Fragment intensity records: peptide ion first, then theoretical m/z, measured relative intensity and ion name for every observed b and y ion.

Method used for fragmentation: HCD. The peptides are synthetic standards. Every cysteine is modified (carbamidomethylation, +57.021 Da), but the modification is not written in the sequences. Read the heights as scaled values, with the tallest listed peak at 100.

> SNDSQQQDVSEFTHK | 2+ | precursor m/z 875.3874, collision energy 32
147.113	12	y1
202.082	45	b2
284.172	57	y2
317.109	62	b3
385.219	45	y3
404.141	29	b4
532.200	21	b5
532.288	45	y4
609.791	2	y10^2+
660.258	18	b6
661.330	25	y5
673.820	3	y11^2+
717.336	12	y12^2+
748.362	100	y6
774.850	9	y13^2+
788.317	9	b7
831.871	4	y14^2+
847.431	51	y7
903.344	10	b8
962.458	82	y8
1002.412	5	b9
1090.516	57	y9
1218.575	50	y10
1346.634	12	y11
1433.666	13	y12
1548.693	5	y13

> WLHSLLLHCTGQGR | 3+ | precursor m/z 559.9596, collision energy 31
175.119	4	y1
232.140	3	y2
300.171	7	b2
339.653	4	y6^2+
360.199	2	y3
408.182	47	y7^2+
417.220	22	y4
437.230	20	b3
464.725	11	y8^2+
500.790	6	b8^2+
518.268	48	y5
521.267	11	y9^2+
524.262	3	b4
577.809	15	y10^2+
580.805	2	b9^2+
621.325	70	y11^2+
637.346	5	b5
659.840	1	b11^2+
678.299	100	y6
689.854	98	y12^2+
746.396	20	y13^2+
750.430	11	b6
815.358	45	y7
863.514	11	b7
928.442	18	y8
1041.526	12	y9
1154.610	8	y10
1241.642	8	y11

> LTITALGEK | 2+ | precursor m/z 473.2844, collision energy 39
147.113	36	y1
215.139	60	b2
276.155	18	y2
333.177	100	y3
446.261	65	y4
500.308	1	b5
517.298	49	y5
618.346	90	y6
731.430	50	y7
832.477	26	y8

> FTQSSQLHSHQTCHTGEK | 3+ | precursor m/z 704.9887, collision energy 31
147.113	3	y1
249.123	23	b2
333.177	3	y3
434.225	8	y4
571.283	3	y5
592.759	13	y10^2+
661.289	13	y11^2+
717.831	14	y12^2+
731.314	4	y6
781.860	3	y13^2+
825.376	25	y14^2+
832.362	4	y7
868.892	100	y15^2+
932.921	48	y16^2+
960.420	4	y8
983.445	27	y17^2+
1097.479	8	y9
1184.511	9	y10
1321.570	3	y11

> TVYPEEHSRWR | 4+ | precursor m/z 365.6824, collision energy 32
175.119	18	y1
201.123	9	b2
247.802	1	y5^3+
302.669	6	y4^2+
361.198	7	y2
366.181	34	y8^3+
371.199	26	y5^2+
435.720	33	y6^2+
500.241	75	y7^2+
548.768	100	y8^2+
550.262	2	b9^2+
604.331	3	y4
630.299	4	y9^2+
741.390	2	y5

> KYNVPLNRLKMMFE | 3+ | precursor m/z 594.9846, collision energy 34
136.074	31	imm Y
148.060	100	y1
292.166	9	b2
295.129	72	y2
406.208	6	b3
426.169	5	y3
493.283	9	b8^2+
505.277	16	b4
549.825	5	b9^2+
557.210	3	y4
613.872	14	b10^2+
639.839	53	y10^2+
679.392	16	b11^2+
685.305	3	y5
689.373	12	y11^2+
715.414	2	b6
744.913	17	b12^2+
746.394	17	y12^2+
818.447	6	b13^2+
827.926	19	y13^2+
985.558	5	b8
1068.533	3	y8
1098.642	3	b9
1181.617	2	y9
1278.670	19	y10